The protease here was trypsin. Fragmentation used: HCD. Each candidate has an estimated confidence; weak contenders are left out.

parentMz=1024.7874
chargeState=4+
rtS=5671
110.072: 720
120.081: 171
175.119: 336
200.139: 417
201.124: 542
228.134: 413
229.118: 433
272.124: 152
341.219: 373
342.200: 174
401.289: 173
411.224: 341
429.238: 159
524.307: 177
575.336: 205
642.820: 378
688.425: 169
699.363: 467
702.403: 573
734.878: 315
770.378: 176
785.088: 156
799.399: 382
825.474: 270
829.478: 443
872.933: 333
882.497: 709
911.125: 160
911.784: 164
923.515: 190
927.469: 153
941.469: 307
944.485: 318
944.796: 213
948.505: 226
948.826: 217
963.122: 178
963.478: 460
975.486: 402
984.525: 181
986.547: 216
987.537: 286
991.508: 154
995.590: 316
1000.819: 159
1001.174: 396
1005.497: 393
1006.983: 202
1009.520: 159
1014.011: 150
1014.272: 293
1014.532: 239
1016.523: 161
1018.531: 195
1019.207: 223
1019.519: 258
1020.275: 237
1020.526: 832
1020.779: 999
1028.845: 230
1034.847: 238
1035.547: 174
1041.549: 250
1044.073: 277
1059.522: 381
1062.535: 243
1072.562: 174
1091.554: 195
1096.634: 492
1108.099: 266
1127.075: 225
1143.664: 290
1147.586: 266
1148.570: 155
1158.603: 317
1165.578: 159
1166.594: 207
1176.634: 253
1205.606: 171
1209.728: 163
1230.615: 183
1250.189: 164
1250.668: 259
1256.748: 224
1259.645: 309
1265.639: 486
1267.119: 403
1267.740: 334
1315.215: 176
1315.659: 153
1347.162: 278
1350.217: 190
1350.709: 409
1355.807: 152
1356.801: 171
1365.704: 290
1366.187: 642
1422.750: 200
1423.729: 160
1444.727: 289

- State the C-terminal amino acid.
  Arginine, R.

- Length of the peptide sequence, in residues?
  37 amino acid residues.

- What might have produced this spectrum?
  VFRNETLDATHLAEFHQIEGVVADHGLTLGHLMGVLR (confidence 0.99)

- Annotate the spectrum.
  immonium H at 110.07 | immonium F at 120.08 | y1 at 175.12 | y5 at 575.34 | b11^2 at 642.82 | y6 at 688.43 | b12^2 at 699.36 | y13^2 at 702.40 | b13^2 at 734.88 | b20^3 at 770.38 | b14^2 at 799.40 | y7 at 825.47 | b15^2 at 872.93 | y8 at 882.50 | b16^2 at 941.47 | b8 at 975.49 | y19^2 at 987.54 | y9 at 995.59 | b27^3 at 1000.82 | b17^2 at 1005.50 | precursor-H2O^4 at 1020.28 | precursor-NH3^4 at 1020.53 | precursor-NH3^4+i at 1020.78 | y20-NH3^2 at 1035.55 | y20^2 at 1044.07 | y10 at 1096.63 | y21^2 at 1108.10 | b10 at 1147.59 | y22^2 at 1176.63 | y11 at 1209.73 | y23^2 at 1250.19 | b24^2 at 1347.16 | y25^2 at 1350.22 | y25^2+i at 1350.71

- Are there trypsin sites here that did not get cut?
  1; cleavage was missed after R3.